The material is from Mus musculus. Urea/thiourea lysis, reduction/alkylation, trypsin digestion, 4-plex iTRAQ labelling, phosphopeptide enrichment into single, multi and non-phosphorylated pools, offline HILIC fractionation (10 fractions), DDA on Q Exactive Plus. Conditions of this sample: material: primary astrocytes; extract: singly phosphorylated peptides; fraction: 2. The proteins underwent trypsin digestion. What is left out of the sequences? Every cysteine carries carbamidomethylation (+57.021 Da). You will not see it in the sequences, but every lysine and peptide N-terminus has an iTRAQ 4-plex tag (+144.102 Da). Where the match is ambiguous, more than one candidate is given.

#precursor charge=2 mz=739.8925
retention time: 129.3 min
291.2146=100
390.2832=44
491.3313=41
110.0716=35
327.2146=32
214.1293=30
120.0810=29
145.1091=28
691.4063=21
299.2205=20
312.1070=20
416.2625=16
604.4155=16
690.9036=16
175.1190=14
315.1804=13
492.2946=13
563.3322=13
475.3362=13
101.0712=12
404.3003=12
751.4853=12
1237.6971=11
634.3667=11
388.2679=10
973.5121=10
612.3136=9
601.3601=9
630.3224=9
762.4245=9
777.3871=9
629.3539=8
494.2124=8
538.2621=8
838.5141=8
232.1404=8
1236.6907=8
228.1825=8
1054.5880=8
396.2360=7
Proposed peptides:
* S[+79.9663]ISESFLTVK | very high
PTMs: phosphorylation on S1
Formula: C58[13C]6H108N13[15N]2O22P
Theoretical neutral mass: 1477.7673 Da
Precursor mass error: +2.1 ppm
Backbone bonds with an ion: 8 of 9
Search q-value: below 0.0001
From protein: Protein phosphatase Slingshot homolog 2 (Ssh2, Q5SW75)
Residues the ladder does not order: S3-E4
Annotation: 291.2146: y1; 390.2832: y2; 491.3313: y3; 604.4155: y4; 751.4853: y5; 838.5141: y6; 1054.5880: y8; 312.1070: b1; 327.2146: b2-H3PO4; 494.2124: b3-H2O; 630.3224: b5-H3PO4; 777.3871: b6-H3PO4; 690.9036: p-H3PO4^2; 120.0810: imm. F; 145.1091: tag ion; 691.4063: p-H3PO4^2 13C